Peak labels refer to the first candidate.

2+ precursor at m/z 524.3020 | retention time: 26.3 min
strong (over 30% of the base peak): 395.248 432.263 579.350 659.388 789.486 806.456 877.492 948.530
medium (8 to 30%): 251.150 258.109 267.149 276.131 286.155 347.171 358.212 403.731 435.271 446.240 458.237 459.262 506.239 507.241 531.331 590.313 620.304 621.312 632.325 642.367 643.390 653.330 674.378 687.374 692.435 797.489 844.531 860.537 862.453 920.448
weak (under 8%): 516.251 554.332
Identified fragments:
mz,ion
347.171,int(AFQ)
403.731,y6++
432.263,y3
446.240,int(AFQV)
531.331,y4
642.367,y5-NH3
659.388,y5
806.456,y6
877.492,y7
948.530,y8
Rank 1: VAAFQVWVK, probability 99%
Mods: none; Calculated mass: 1046.5913 Da; Precursor error: -1.8 ppm; Cleavages seen: 6 of 8; Measured neutral mass: 1046.589 Da; Residues whose order the peaks leave open: W7-K9

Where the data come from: Sample species: Myxococcus xanthus. Cells with biotin 100 µM and cephalexin 35 µg/ml for 4 h; RIPA lysis, streptavidin bead enrichment, on-bead trypsin digest, C18 desalting; nanoLC C18 40 min gradient, Orbitrap Exploris 480, data-dependent acquisition. Experimental condition: material: cells; treatment: biotin 100 µM and cephalexin 35 µg/ml; time: 4 h; medium: 1% CTT liquid medium; extract: streptavidin enrichment of biotinylated proteins, on-bead tryptic digest. Enzyme used for proteolysis: trypsin. For these measurements the instrument was Orbitrap Exploris 480 and fragmentation was done by HCD.